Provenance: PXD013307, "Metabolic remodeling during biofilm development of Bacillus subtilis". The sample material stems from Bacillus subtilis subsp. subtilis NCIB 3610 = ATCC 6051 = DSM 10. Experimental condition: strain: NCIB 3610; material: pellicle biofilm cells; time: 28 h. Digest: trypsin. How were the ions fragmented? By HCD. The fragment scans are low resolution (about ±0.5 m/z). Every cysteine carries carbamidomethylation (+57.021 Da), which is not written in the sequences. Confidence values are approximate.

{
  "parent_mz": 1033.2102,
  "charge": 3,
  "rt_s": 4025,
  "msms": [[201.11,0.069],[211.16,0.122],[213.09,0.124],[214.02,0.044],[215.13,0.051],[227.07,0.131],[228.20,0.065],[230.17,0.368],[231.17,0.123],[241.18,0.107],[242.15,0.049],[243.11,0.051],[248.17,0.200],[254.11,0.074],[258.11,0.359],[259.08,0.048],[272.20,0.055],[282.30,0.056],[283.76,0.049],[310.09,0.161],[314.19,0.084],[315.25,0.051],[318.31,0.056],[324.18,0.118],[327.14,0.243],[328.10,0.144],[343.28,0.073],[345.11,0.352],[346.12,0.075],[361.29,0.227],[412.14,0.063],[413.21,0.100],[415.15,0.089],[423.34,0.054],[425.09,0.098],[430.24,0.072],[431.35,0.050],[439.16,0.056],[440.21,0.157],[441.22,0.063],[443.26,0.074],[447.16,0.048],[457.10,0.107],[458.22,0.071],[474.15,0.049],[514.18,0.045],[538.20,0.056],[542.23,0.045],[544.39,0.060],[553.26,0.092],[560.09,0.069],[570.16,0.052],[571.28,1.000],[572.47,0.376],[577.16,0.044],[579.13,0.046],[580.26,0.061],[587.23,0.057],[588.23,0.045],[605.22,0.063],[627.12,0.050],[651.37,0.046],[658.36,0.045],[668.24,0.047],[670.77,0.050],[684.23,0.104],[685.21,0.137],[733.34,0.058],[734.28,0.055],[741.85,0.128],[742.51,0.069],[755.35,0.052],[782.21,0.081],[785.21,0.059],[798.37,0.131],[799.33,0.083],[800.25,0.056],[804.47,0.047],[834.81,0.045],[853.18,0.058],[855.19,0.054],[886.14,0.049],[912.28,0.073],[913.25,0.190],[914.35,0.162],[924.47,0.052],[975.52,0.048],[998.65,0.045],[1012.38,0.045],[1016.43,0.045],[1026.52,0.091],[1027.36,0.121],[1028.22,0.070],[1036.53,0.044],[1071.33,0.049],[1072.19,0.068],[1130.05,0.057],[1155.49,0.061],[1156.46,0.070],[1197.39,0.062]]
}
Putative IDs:
1. WASLFTTLVEHTAASPETELDNIPILTK, probability 0.99
Molecular formula: C141H221N33O45; Calculated mass: 3096.6019 Da; Error: +2.2 ppm; Intensity explained: 43%; Source protein: Plipastatin synthase subunit D (ppsD, P94459); Residues: 1445-1472; Species: Bacillus subtilis; Observed mass: 3096.609 Da
Peak labels: {"a2": 230.17, "y2": 248.17, "b2": 258.11, "b3-H2O": 327.14, "b3": 345.11, "y3": 361.29, "b4-H2O": 440.21, "b4-H2O iso1": 441.22, "y4": 474.15, "y5-H2O": 553.26, "y5": 571.28, "y5 iso1": 572.47, "b5-H2O": 587.23, "b5": 605.22, "y6": 684.23, "y13++": 741.85, "y7": 798.37, "y7 iso1": 799.33, "y18++": 975.52, "y9": 1026.52, "y10": 1155.49}